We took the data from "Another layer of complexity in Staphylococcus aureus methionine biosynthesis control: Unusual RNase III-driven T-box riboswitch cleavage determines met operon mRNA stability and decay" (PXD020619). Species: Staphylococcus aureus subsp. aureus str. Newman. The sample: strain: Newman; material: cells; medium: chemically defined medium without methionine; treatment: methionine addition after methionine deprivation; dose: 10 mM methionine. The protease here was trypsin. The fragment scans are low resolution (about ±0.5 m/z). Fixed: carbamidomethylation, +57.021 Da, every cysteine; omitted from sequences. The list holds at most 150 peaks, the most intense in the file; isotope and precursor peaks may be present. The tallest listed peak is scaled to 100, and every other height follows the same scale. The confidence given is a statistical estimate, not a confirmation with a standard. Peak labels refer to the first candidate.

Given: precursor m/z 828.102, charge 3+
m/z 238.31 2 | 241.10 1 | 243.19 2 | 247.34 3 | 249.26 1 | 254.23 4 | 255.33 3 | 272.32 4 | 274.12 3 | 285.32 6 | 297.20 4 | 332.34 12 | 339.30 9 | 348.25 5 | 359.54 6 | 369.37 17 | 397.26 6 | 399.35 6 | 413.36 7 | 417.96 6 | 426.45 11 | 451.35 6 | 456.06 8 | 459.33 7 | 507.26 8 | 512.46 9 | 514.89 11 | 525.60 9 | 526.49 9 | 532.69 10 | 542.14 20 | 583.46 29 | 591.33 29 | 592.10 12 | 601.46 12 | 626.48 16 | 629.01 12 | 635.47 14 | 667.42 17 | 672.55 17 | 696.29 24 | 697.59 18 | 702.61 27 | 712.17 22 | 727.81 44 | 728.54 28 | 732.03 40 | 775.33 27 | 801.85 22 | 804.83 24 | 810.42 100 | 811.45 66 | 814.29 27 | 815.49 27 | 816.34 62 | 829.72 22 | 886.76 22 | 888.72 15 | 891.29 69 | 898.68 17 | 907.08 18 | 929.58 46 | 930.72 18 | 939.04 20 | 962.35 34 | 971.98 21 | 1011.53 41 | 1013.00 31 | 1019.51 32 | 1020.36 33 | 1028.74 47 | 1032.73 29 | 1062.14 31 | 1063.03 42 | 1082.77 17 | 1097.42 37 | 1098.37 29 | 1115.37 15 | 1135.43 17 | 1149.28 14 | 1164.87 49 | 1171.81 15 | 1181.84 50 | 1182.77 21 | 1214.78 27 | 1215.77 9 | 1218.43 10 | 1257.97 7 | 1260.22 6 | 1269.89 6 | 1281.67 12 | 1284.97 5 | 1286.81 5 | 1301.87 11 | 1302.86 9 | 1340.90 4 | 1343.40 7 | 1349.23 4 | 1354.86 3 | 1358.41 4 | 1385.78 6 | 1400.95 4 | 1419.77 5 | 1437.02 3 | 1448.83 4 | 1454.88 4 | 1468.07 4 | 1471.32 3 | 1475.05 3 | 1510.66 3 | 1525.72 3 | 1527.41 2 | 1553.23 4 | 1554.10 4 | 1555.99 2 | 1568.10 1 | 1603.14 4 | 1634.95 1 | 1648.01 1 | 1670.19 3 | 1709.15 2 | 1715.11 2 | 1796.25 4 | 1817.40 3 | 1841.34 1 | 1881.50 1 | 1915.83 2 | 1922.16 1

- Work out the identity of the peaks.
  [(254.23, "y(2) +VK(+8.01)"), (369.37, "y(3) +D"), (702.61, "y(6) +DFA"), (815.49, "y(7) +L"), (929.58, "y(8) +N"), (1028.74, "y(9) +V"), (514.89, "y(9)^2"), (1214.78, "y(11) +GE"), (1301.87, "y(12) +S"), (1400.95, "y(13) +V"), (907.08, "y(17)^2"), (1149.28, "y(22)^2"), (285.32, "b(3) +QGV"), (413.36, "b(4) +Q"), (583.46, "b(6) +GI"), (898.68, "b(9) +SDL"), (1011.53, "b(10) +I"), (1082.77, "b(11) +A"), (542.14, "b(11)^2"), (1181.84, "b(12) +V"), (591.33, "b(12)^2"), (1454.88, "b(15) +SGE"), (891.29, "b(18)^2 +VNL"), (1115.37, "b(22)^2"), (1164.87, "b(23)^2 +V"), (727.81, "b(15)^2 or y(14)-H2O^2"), (930.72, "y(8) M+1"), (1182.77, "b(12) M+1"), (1215.77, "y(11) M+1"), (1302.86, "y(12) M+1")]

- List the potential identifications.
  QGVQGISDLIAVSGEVNLDFADVK(+8.01) (very high)

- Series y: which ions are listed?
  y2, y3, y6, y7, y8, y9, y11, y12, y13, y17 and y22.

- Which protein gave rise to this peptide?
  Cell division protein FtsZ (ftsZ, P0A031), residues 192 to 215; number of other genes with the same peptide: 3.

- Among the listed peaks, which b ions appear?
  b3, b4, b6, b9, b10, b11, b12, b15, b18, b22 and b23.